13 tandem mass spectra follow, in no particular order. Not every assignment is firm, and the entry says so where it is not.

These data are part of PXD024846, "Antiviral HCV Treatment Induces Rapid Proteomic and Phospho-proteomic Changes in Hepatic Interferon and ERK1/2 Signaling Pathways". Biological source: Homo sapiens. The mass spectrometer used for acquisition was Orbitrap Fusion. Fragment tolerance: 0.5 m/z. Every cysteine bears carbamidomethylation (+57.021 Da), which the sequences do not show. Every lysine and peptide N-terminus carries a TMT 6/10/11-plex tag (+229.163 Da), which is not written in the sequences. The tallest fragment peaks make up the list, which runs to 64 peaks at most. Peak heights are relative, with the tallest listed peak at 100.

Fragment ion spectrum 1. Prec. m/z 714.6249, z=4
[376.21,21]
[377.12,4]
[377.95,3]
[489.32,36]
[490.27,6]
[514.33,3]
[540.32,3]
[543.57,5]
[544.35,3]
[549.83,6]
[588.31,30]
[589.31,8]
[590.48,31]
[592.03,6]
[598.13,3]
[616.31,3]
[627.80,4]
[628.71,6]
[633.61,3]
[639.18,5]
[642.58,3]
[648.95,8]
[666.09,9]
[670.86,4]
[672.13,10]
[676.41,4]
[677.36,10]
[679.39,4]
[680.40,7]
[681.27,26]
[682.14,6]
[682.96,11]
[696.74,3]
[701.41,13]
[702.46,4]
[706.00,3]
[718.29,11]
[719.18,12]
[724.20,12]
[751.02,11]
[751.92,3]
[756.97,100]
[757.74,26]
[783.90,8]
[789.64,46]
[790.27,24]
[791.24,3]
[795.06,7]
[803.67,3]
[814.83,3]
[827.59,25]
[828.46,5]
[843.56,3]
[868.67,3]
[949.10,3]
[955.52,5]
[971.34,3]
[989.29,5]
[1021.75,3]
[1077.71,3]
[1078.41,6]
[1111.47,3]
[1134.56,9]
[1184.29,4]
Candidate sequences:
  TS(ph)SEEEDSRREEPSLLLVLK - 35%
  TSS(ph)EEEDSRREEPSLLLVLK - 30%
  T(ph)SSEEEDSRREEPSLLLVLK - 25%
  TSSEEEDSRREEPS(ph)LLLVLK - 5%
Protein match: Inositol hexakisphosphate and diphosphoinositol-pentakisphosphate kinase 2 (PPIP5K2, O43314)
Matched peaks (best match): y1 +K at 376.21, y2 +L at 489.32, y3 +V at 588.31, y4 +L at 701.41, y13^3 at 590.48, b15^3 at 681.27, b16^3 +L at 719.18, b17^2 +L at 1134.56, b17^3 at 756.97, b18^3 +V at 789.64, b19^3 +L at 827.59, b4-H3PO4 at 616.31, b7-H3PO4 at 989.29, b17-H3PO4^3 at 724.20, y1 13C at 377.12, y2 13C at 490.27, y3 13C at 589.31, y4 13C at 702.46

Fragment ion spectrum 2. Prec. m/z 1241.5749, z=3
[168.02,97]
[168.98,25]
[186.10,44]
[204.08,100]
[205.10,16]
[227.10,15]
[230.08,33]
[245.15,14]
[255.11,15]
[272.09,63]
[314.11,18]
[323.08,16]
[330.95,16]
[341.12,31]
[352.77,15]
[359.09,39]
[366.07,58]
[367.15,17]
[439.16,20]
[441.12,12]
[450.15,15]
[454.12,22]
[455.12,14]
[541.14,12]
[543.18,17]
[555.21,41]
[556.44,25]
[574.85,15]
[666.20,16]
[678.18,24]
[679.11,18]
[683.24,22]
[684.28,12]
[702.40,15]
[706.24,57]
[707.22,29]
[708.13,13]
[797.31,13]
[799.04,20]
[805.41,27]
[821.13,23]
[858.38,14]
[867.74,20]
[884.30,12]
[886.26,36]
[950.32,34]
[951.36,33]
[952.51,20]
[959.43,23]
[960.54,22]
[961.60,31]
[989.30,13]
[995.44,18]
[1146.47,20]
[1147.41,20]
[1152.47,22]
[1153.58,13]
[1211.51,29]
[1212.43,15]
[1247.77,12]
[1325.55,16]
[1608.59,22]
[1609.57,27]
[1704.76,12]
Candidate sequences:
  EPSYPM(ox)PVQETQAPESPGENSEQALQTLS(ph)PR - 99%
Bonds covered: 9 of 30
Protein match: Mitochondrial antiviral-signaling protein (MAVS, Q7Z434)
Matched peaks: y2 +PR at 272.09, y3 +S(ph) at 439.16, y14 at 1609.57, b1 +E at 359.09, b3 +PS at 543.18, b4 +Y at 706.24, b6 +PM(ox) at 950.32, b8 +PV at 1146.47, b10^2 +QE at 702.40, y2-NH3 at 255.11, y3-H3PO4 at 341.12, y4-H3PO4 at 454.12, y5-H3PO4 at 555.21, y6-H3PO4 at 683.24, y9-H3PO4 at 995.44, y11-H3PO4 at 1211.51, y12-H3PO4 at 1325.55, y18-H3PO4^2 or y17^2 at 961.60, y6-H3PO4 13C at 684.28, b4 13C at 707.22, y11-H3PO4 13C at 1212.43

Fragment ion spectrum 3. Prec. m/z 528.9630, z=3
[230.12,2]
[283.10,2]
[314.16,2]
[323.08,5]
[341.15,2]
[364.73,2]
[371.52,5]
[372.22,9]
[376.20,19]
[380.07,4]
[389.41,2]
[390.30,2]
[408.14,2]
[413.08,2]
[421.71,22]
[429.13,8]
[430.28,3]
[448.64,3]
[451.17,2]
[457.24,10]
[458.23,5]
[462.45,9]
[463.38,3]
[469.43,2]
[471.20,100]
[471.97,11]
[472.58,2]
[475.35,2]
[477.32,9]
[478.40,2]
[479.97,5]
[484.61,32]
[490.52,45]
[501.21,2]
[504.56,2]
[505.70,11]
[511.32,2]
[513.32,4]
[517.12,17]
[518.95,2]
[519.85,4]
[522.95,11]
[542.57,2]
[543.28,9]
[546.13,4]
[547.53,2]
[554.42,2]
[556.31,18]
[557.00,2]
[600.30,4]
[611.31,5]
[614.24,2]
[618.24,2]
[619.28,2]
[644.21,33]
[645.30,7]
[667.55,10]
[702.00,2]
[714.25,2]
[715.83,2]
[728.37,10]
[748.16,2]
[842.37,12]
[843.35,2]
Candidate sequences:
  SLLGQNVS(ph)TK - 90%
  SLLGQNVST(ph)K - 10%
Bonds covered: 7 of 9
Protein match: Trafficking protein particle complex subunit 9 (TRAPPC9, Q96Q05)
Matched peaks (best match): y1 +K at 376.20, y2 +T at 477.32, y3 +S(ph) at 644.21, y4^2 +V at 372.22, y5^2 +N at 429.13, b3 +SLL at 543.28, b4 +G at 600.30, b5 +Q at 728.37, b6 +N at 842.37, b6^2 at 421.71, b7^2 +V at 471.20, y5-H3PO4^2 at 380.07, b7-H2O^2 at 462.45, b8-H3PO4^2 at 505.70, b9-H3PO4^2 at 556.31, precursor-H2O^3 at 522.95, y2 13C at 478.40, b6 13C at 843.35

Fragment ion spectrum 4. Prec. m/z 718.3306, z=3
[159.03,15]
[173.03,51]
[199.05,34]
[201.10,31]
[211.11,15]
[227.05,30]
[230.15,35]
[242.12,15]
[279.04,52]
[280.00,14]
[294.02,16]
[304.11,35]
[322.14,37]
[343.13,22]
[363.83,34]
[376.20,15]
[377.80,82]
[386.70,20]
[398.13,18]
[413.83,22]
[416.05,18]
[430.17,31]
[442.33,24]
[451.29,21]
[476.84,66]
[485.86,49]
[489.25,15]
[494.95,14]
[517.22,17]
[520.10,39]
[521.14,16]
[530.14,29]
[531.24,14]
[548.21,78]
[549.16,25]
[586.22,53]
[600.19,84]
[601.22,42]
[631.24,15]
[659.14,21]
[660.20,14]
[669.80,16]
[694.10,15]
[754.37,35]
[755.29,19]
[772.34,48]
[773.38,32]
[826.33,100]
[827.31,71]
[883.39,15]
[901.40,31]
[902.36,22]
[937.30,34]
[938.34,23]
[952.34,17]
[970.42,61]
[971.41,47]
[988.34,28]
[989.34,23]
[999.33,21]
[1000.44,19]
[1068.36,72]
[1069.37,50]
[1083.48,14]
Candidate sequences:
  LSSS(ph)WESLQPEPSHPY - 80%
  LSS(ph)SWESLQPEPSHPY - 15%
Protein match: Spectrin beta chain, erythrocytic (SPTB, P11277)
Matched peaks (best match): y2 +PY at 279.04, y3 +H at 416.05, y5 +PS at 600.19, y7 +PE at 826.33, y7^2 at 413.83, b1 +L at 343.13, b2 +S at 430.17, b3 +S at 517.22, b6 +S(ph)WE at 999.33, y3-H2O at 398.13, b4-H3PO4 at 586.22, b5-H3PO4 at 772.34, b6-H3PO4 at 901.40, b7-H3PO4 at 988.34, b7-H2O at 1068.36, a3 at 489.25, imm W at 159.03, y5 13C at 601.22, b6-H3PO4 13C at 902.36, b7-H2O 13C at 1069.37

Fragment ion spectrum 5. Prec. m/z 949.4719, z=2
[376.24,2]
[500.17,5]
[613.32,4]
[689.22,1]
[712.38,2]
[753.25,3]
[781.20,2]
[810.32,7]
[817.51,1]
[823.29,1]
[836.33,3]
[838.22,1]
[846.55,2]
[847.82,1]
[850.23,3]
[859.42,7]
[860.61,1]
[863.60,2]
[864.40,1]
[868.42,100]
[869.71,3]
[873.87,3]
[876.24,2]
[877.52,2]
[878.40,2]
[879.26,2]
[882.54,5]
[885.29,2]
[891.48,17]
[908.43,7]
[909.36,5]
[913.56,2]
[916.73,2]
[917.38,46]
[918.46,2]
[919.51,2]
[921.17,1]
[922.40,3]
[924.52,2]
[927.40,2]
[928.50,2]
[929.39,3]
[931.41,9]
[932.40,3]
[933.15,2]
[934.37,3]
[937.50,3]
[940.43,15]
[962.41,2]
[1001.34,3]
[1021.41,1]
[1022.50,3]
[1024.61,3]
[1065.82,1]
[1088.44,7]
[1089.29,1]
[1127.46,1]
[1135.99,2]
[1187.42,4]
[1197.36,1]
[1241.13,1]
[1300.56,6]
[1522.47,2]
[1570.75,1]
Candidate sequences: not identified

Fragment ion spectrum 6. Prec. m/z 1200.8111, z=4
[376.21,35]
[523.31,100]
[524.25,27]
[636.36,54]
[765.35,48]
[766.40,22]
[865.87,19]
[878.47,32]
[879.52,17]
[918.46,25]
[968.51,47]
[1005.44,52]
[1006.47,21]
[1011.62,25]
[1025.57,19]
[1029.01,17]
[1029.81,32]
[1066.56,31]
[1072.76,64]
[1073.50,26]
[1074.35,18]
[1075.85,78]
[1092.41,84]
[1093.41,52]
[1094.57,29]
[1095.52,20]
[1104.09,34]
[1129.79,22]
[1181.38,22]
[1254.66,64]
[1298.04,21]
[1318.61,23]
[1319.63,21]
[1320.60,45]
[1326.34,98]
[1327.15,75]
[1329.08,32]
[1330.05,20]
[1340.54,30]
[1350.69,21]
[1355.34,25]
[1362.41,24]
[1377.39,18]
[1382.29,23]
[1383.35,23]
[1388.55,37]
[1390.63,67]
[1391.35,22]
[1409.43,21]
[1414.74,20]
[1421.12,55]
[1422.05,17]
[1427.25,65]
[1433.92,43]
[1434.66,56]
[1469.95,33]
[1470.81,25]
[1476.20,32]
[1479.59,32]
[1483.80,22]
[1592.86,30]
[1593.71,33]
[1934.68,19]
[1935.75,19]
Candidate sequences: unassigned

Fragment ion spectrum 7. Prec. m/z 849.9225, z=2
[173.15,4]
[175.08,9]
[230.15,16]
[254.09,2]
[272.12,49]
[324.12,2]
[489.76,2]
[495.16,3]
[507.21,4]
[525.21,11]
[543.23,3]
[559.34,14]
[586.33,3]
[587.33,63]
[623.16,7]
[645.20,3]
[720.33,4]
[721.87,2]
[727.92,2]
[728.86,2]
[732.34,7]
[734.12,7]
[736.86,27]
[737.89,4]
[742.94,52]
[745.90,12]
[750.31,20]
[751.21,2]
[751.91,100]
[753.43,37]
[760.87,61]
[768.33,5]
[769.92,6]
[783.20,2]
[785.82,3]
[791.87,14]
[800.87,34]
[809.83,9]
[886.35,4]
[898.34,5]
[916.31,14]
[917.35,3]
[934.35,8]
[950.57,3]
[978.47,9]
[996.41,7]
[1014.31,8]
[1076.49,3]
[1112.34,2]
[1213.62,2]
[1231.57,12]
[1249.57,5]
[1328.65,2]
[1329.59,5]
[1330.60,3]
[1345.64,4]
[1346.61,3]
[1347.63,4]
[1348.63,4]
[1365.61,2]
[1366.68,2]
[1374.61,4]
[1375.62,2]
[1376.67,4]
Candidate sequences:
  KPS(ph)PQPSS(ph)PR - 95%
Bonds covered: 4 of 9
Protein match: Cyclin-K (CCNK, O75909)
Matched peaks: y1 +R at 175.08, y2 +P at 272.12, y5 +PSS(ph) at 623.16, y9 at 1112.34, b1 +K at 587.33, b5 at 1076.49, y2-H2O at 254.09, y5-H3PO4 at 525.21, y7-H3PO4 at 750.31, y9-H3PO4 at 1014.31, b3-H3PO4 at 753.43, b5-H3PO4 at 978.47, b5-H3PO4^2 at 489.76, b8-H3PO4 at 1329.59, a1 at 559.34, precursor-H3PO4^2 at 800.87, b8-H3PO4 13C at 1330.60

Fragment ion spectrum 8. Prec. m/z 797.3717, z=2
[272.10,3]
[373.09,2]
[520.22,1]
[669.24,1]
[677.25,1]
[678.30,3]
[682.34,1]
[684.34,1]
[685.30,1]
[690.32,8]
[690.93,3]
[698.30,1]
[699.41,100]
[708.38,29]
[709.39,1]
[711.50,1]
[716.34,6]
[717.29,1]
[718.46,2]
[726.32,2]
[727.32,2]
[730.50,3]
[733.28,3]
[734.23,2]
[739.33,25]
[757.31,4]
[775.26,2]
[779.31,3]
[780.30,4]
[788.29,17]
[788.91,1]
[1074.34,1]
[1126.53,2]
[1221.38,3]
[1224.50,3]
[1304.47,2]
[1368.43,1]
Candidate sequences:
  AS(ph)SRS(ph)PVFTPR - 70%
  ASS(ph)RS(ph)PVFTPR - 25%
Matched peaks (best match): y2 +PR at 272.10, y4 +FT at 520.22, y6 +PV at 716.34, y9 +SRS(ph) at 1126.53, b8 at 1221.38, y6-NH3 at 699.41, b5-H3PO4 at 780.30, b9-H3PO4 at 1224.50, precursor-H2O^2 at 788.29, y6 13C at 717.29

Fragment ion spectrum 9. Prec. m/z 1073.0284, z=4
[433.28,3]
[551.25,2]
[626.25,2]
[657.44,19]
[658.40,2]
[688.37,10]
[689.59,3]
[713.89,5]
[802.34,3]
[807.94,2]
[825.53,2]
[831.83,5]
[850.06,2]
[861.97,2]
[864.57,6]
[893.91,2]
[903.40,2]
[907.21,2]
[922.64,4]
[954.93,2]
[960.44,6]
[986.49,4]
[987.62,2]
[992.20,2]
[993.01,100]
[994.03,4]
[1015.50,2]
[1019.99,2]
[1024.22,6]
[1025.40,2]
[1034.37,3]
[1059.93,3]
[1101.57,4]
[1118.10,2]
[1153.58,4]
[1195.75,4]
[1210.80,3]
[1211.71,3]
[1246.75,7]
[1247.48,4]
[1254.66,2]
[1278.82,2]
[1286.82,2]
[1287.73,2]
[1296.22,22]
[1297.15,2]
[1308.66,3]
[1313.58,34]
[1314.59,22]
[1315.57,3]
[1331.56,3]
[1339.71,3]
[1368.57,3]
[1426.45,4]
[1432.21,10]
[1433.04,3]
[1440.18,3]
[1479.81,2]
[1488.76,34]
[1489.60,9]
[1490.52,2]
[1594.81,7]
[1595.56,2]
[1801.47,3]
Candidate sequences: no confident match

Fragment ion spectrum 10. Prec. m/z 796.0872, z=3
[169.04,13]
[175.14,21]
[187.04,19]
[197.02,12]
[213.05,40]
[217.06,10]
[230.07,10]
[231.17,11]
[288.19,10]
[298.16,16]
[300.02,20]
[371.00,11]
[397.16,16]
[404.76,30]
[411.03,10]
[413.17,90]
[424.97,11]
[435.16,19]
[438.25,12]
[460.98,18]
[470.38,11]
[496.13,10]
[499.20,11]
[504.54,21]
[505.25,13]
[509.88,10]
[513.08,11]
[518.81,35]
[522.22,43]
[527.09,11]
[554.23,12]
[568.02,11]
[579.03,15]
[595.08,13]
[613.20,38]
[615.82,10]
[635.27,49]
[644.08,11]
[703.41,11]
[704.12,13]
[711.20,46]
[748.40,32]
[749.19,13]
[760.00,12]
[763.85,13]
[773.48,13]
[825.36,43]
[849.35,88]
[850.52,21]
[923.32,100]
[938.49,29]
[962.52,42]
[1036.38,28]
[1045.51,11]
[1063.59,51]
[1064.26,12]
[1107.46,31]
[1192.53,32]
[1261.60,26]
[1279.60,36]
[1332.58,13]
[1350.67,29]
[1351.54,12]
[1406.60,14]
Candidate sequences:
  S(ph)LSNPDIASETLTLLSFLR - 75%
  SLS(ph)NPDIASETLTLLSFLR - 25%
Protein match: Rho guanine nucleotide exchange factor 17 (ARHGEF17, Q96PE2)
Matched peaks (best match): y1 +R at 175.14, y2 +L at 288.19, y3 +F at 435.16, y4 +S at 522.22, y5 +L at 635.27, y6 +L at 748.40, y7 +T at 849.35, y8 +L at 962.52, y9 +T at 1063.59, y10 +E at 1192.53, y11 +S at 1279.60, y12 +A at 1350.67, b1 +S(ph) at 397.16, b4 +LSN at 711.20, b5^2 +P at 404.76, b6 +D at 923.32, b7 +I at 1036.38, b7^2 at 518.81, b8 +A at 1107.46, y9-H2O at 1045.51, y11-H2O at 1261.60, b3-H3PO4 at 499.20, b6-H3PO4 at 825.36, b7-H3PO4 at 938.49, y4-NH3 or b8-H3PO4^2 at 505.25, b10-H3PO4^2 or b4-H3PO4 at 613.20, y7 13C at 850.52, y12 13C at 1351.54

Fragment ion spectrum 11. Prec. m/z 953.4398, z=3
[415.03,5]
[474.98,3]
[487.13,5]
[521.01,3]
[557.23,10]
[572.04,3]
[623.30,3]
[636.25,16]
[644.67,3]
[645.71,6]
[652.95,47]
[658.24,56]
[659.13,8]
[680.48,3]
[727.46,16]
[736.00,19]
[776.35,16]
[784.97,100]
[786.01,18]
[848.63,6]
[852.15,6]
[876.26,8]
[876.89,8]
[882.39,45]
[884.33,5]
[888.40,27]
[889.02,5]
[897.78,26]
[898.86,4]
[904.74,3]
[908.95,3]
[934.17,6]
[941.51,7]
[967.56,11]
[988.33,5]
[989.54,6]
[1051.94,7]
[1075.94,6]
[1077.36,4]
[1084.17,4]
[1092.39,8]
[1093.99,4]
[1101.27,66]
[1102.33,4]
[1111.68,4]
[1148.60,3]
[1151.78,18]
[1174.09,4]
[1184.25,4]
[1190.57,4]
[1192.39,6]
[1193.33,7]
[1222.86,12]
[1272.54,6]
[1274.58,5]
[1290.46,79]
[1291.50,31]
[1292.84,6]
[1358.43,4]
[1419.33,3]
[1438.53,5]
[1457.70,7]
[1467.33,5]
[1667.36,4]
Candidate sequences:
  GQAATPET(ph)PQPSPPGGSGS(ph)EPYK - 60%
  GQAATPET(ph)PQPS(ph)PPGGSGSEPYK - 15%
  GQAATPET(ph)PQPSPPGGS(ph)GSEPYK - 10%
  GQAATPETPQPS(ph)PPGGSGS(ph)EPYK - 5%
Protein match: Hepatocyte nuclear factor 4-alpha (HNF4A, P41235)
Matched peaks (best match): y3 +PYK at 636.25, y6 +GS(ph)E at 989.54, y9 +GGS at 1190.57, y13^2 at 784.97, y15^2 +PQ at 897.78, y18^2 +PET(ph) at 1101.27, y21^2 +AAT at 1222.86, b2 +GQ at 415.03, b4 +AA at 557.23, b5 +T at 658.24, b7 +PE at 884.33, b10 +T(ph)PQ at 1290.46, y15-H2O^2 at 888.40, y18-H3PO4^2 at 1051.94, b8-H3PO4 at 967.56, b10-H3PO4 at 1192.39, b10-H2O at 1272.54, y12-H2O^2 or a6 at 727.46, y13-H3PO4^2 or y12^2 at 736.00, y13-NH3^2 or y13-H2O^2 at 776.35, y19^2 or b21-H2O^2 at 1151.78, b5 13C at 659.13, b10 13C at 1291.50

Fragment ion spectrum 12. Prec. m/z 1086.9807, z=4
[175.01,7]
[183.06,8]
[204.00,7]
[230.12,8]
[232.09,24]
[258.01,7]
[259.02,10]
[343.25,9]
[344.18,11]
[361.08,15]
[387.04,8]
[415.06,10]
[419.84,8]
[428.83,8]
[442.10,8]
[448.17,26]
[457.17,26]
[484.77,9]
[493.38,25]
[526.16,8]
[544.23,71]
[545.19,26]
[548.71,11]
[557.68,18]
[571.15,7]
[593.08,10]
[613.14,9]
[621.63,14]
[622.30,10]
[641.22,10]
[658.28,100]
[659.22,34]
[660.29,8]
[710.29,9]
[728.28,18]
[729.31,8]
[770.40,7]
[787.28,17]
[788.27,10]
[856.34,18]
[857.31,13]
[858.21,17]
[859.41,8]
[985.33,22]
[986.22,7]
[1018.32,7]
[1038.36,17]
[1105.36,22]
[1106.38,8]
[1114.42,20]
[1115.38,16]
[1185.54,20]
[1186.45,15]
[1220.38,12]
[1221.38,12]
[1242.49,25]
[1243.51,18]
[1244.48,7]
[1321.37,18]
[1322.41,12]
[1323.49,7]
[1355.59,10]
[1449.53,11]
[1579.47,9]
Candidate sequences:
  NLSPSQEEAGLEDGVSGEIS(ph)DTELEQTDSCAEPLSEGR - 40%
  NLSPSQEEAGLEDGVS(ph)GEISDTELEQTDSCAEPLSEGR - 40%
  NLSPSQEEAGLEDGVSGEISDT(ph)ELEQTDSCAEPLSEGR - 20%
Protein match: Poly(A)-specific ribonuclease PARN (PARN, O95453)
Matched peaks (best match): y1 +R at 175.01, y2 +G at 232.09, y3 +E at 361.08, y4 +S at 448.17, y6 +PL at 658.28, y7 +E at 787.28, y8 +A at 858.21, y9 +C at 1018.32, y10 +S at 1105.36, y11 +D at 1220.38, y12 +T at 1321.37, y13 +Q at 1449.53, b1 +N at 344.18, b2 +L at 457.17, b3 +S at 544.23, b4 +P at 641.22, b5 +S at 728.28, b6 +Q at 856.34, b7 +E at 985.33, b8 +E at 1114.42, b8^2 at 557.68, b9 +A at 1185.54, b10 +G at 1242.49, b11 +L at 1355.59, y7-NH3 at 770.40, b3-H2O at 526.16, b5-H2O at 710.29, b3 13C at 545.19, y6 13C at 659.22, b5 13C at 729.31, y7 13C at 788.27, y8 13C at 859.41, b7 13C at 986.22, y10 13C at 1106.38, b8 13C at 1115.38, b9 13C at 1186.45, b10 13C at 1243.51, y12 13C at 1322.41

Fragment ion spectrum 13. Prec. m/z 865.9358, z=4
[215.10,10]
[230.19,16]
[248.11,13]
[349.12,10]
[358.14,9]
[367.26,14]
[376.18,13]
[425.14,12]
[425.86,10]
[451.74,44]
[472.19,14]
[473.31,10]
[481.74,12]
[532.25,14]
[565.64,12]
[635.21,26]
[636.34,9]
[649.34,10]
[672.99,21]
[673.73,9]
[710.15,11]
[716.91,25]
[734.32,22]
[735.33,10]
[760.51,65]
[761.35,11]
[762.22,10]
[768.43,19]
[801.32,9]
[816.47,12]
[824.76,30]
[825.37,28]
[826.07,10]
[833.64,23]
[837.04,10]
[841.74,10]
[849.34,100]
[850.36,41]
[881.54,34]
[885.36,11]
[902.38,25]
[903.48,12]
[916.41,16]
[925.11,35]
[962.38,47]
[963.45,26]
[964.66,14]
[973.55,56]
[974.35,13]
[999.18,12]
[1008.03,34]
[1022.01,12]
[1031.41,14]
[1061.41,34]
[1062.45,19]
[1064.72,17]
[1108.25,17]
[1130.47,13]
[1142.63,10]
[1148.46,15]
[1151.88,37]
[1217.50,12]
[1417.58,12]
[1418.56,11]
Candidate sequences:
  QNYVDLVSSLS(ph)PSLESSSQVEPGTDRK - 85%
  QNYVDLVSS(ph)LSPSLESSSQVEPGTDRK - 10%
Bonds covered: 18 of 26
Protein match: Enoyl-CoA delta isomerase 2 (ECI2, O75521)
Matched peaks (best match): y1 +K at 376.18, y2 +R at 532.25, y6 at 902.38, y6^2 at 451.74, y7 +E at 1031.41, y11^2 at 716.91, y12^2 +S at 760.51, y13^2 +E at 824.76, y14^2 +L at 881.54, y15^2 +S at 925.11, y16^2 +P at 973.55, y16^3 at 649.34, y21^3 at 833.64, b1 +Q at 358.14, b2 +N at 472.19, b3 +Y at 635.21, b4 +V at 734.32, b5 +D at 849.34, b6 +L at 962.38, b7 +V at 1061.41, b8 +S at 1148.46, y6-NH3 at 885.36, y17-H3PO4^2 at 1008.03, b9-H2O at 1217.50, b11-H3PO4 at 1417.58, y8 or b8-H2O at 1130.47, b3 13C at 636.34, b4 13C at 735.33, y6 13C at 903.48, b6 13C at 963.45, b7 13C at 1062.45, b11-H3PO4 13C at 1418.56